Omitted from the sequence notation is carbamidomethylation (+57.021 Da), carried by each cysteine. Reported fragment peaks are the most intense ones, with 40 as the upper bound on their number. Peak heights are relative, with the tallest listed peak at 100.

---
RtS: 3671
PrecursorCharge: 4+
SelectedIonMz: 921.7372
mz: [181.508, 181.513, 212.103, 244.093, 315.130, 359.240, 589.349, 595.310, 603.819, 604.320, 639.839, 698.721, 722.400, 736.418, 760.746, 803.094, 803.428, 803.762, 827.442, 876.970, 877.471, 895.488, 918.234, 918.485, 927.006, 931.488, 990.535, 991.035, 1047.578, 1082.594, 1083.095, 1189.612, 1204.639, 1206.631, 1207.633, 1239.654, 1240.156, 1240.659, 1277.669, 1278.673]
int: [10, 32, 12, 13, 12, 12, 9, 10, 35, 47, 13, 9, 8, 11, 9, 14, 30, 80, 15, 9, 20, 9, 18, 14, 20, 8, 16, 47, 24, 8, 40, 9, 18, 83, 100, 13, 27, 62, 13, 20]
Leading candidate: WLGLNSHVLWAHPAAVVQLANEAPNTSAFMVALR, probability 90%
PTMs: none; Formula: C169H259N47O44S; Theoretical neutral mass: 3682.9195 Da; Bonds covered: 11 of 33; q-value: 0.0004; Organism: Chlamydomonas reinhardtii
Explained peaks: 315.13 is int ANE | 359.24 is y3 | 589.35 is y5 | 595.31 is b10-NH3 2+ | 603.82 is b10 2+ | 604.32 is b10 2+ 13C | 736.42 is y6 | 803.09 is b22 3+ | 803.43 is b22 3+ 13C | 803.76 is b22 3+ 13C2 | 827.44 is b15 2+ | 876.97 is b16 2+ | 990.54 is b18 2+ | 1082.59 is b20 2+ | 1189.61 is b10-NH3 | 1206.63 is b10 | 1207.63 is b10 13C | 1239.65 is b23 2+ | 1240.16 is b23 2+ 13C | 1240.66 is b23 2+ 13C2 | 1277.67 is b11 | 1278.67 is b11 13C

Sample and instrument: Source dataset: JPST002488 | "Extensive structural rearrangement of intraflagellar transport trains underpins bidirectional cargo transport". Origin (species): Chlamydomonas reinhardtii. Recorded for this sample: strain: CC-4422 (dhc1b-3, mt+); genotype: dhc1b-3 temperature-sensitive dynein-2 heavy chain mutant; material: cilia; treatment: 34 °C for 10 hours, in situ DSSO cross-linking; medium: Tris-acetate-phosphate (TAP); extract: DSSO cross-linked peptides, size exclusion chromatography fraction; fraction: SEC A4. Proteolysis was carried out with trypsin. Instrument for these spectra: Orbitrap Eclipse.